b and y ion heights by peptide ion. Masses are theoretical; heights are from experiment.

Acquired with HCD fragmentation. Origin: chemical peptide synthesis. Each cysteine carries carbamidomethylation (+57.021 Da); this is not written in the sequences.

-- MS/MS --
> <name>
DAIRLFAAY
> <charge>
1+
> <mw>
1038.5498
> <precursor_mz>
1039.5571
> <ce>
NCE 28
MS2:
924.53: 100 [y8]
858.48: 24 [b8]
456.26: 16 [b4]
787.45: 8 [b7]
300.16: 4 [b3]
569.34: 4 [b5]
716.41: 4 [b6]
740.41: 3 [y6]
853.49: 2 [y7]

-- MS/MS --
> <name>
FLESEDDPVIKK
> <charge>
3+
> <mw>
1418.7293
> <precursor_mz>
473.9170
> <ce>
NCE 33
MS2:
584.41: 100 [y5]
275.21: 65 [y2]
292.71: 59 [y5²⁺]
388.29: 45 [y3]
261.16: 44 [b2]
147.11: 36 [y1]
515.77: 27 [y9²⁺]
814.47: 23 [y7]
487.36: 18 [y4]
699.44: 17 [y6]
1030.54: 17 [y9]
580.30: 14 [y10²⁺]
390.20: 10 [b3]
636.84: 9 [y11²⁺]
943.51: 9 [y8]
350.22: 7 [y6²⁺]
407.74: 5 [y7²⁺]
472.26: 5 [y8²⁺]
477.23: 4 [b4]
836.33: 4 [b7]
721.30: 3 [b6]
606.28: 2 [b5]
1159.58: 2 [y10]

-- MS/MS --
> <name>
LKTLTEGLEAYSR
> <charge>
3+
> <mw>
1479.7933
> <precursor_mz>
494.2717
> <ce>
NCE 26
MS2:
625.29: 100 [y5]
496.25: 95 [y4]
425.21: 53 [y3]
743.43: 41 [b7]
262.15: 26 [y2]
856.51: 19 [b8]
795.40: 12 [y7]
213.11: 7 [y3²⁺]
242.19: 7 [b2]
175.12: 6 [y1]
686.41: 6 [b6]
985.56: 6 [b9]
248.63: 5 [y4²⁺]
372.22: 5 [b7²⁺]
684.36: 5 [y12²⁺]
738.38: 5 [y6]
369.69: 4 [y6²⁺]
456.32: 4 [b4]
493.28: 4 [b9²⁺]
313.15: 3 [y5²⁺]
428.76: 3 [b8²⁺]
557.37: 3 [b5]
924.44: 3 [y8]
1025.49: 3 [y9]
343.23: 2 [b3]
343.71: 2 [b6²⁺]
513.25: 2 [y9²⁺]
1056.59: 2 [b10]
528.80: 1 [b10²⁺]

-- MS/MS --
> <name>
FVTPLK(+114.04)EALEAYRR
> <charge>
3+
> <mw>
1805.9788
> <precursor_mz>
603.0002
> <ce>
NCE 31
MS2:
780.93: 100 [y12²⁺]
730.40: 87 [y11²⁺]
247.14: 21 [b2]
830.46: 11 [y13²⁺]
681.88: 7 [y10²⁺]
348.19: 6 [b3]
625.34: 5 [y9²⁺]
175.12: 3 [y1]
504.27: 3 [y8²⁺]
565.32: 3 [y4]
694.36: 2 [y5]

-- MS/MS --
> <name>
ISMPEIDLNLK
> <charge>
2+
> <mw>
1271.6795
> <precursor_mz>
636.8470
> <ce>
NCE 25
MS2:
941.53: 100 [y8]
471.27: 96 [y8²⁺]
536.79: 58 [y9²⁺]
201.12: 17 [b2]
1159.60: 11 [y10]
1072.57: 10 [y9]
715.43: 6 [y6]
844.48: 6 [y7]
602.35: 5 [y5]
487.32: 3 [y4]
332.16: 2 [b3]
374.24: 2 [y3]
147.11: 1 [y1]

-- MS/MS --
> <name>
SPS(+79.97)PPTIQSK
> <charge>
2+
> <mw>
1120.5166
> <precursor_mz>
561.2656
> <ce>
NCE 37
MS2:
770.44: 100 [y7]
673.39: 89 [y6]
385.72: 41 [y7²⁺]
147.11: 34 [y1]
234.14: 32 [y2]
185.09: 23 [b2]
362.20: 19 [y3]
576.34: 18 [y5]
337.20: 12 [y6²⁺]
475.29: 12 [y4]
352.09: 7 [b3]

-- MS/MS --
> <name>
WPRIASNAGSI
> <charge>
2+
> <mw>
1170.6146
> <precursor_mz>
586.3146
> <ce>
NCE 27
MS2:
953.50: 100 [b9]
219.13: 63 [y2]
1040.53: 61 [b10]
896.47: 55 [b8]
132.10: 51 [y1]
520.77: 45 [b10²⁺]
825.44: 37 [b7]
477.25: 28 [b9²⁺]
985.54: 21 [y10]
448.74: 19 [b8²⁺]
711.39: 18 [b6]
624.36: 17 [b5]
276.16: 14 [y3]
413.22: 13 [b7²⁺]
347.19: 10 [y4]

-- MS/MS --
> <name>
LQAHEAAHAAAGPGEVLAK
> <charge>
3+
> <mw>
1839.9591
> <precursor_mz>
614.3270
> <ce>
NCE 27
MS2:
800.42: 100 [y17²⁺]
500.75: 66 [b10²⁺]
429.71: 64 [b8²⁺]
465.23: 64 [b9²⁺]
770.44: 50 [y8]
912.51: 45 [y10]
536.27: 42 [b11²⁺]
564.78: 37 [b12²⁺]
841.48: 36 [y9]
706.34: 32 [b15²⁺]
242.15: 31 [b2]
713.42: 31 [y7]
755.87: 30 [b16²⁺]
764.90: 30 [y16²⁺]
983.55: 23 [y11]
721.36: 15 [b7]
812.42: 14 [b17²⁺]
696.37: 13 [y15²⁺]
147.11: 10 [y1]
218.15: 8 [y2]
560.81: 8 [y12²⁺]
331.23: 5 [y3]
847.93: 5 [b18²⁺]
313.19: 4 [b3]
450.25: 4 [b4]
858.42: 4 [b8]
357.21: 3 [y7²⁺]
430.30: 3 [y4]
579.29: 3 [b5]

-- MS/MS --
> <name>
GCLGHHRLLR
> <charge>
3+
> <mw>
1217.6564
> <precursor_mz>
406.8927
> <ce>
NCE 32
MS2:
501.31: 100 [y8²⁺]
444.77: 93 [y7²⁺]
175.12: 45 [y1]
218.06: 26 [b2]
347.73: 24 [y5²⁺]
416.26: 14 [y6²⁺]
401.29: 7 [y3]
288.20: 6 [y2]
279.20: 4 [y4²⁺]
581.32: 2 [y9²⁺]

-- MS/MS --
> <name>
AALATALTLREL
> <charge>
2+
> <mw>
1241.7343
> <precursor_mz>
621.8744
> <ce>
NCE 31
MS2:
916.55: 100 [y8]
256.17: 90 [b3]
744.46: 80 [y6]
631.38: 70 [y5]
815.50: 68 [y7]
987.58: 62 [y9]
327.20: 28 [b4]
530.33: 26 [y4]
143.08: 21 [b2]
417.25: 21 [y3]
428.25: 14 [b5]
499.29: 14 [b6]
1100.67: 10 [y10]
982.60: 8 [b10]
612.37: 3 [b7]
132.10: 2 [y1]
261.14: 2 [y2]
372.73: 2 [y6²⁺]
458.78: 2 [y8²⁺]
1111.65: 2 [b11]
713.42: 1 [b8]
1171.70: 1 [y11]

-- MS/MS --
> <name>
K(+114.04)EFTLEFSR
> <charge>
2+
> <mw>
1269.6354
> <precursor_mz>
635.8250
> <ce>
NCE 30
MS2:
899.46: 100 [y7]
752.39: 37 [y6]
1028.50: 29 [y8]
651.35: 22 [y5]
372.19: 21 [b2]
538.26: 21 [y4]
409.22: 17 [y3]
519.26: 14 [b3]
175.12: 9 [y1]
262.15: 8 [y2]
620.30: 4 [b4]
733.39: 4 [b5]
862.43: 4 [b6]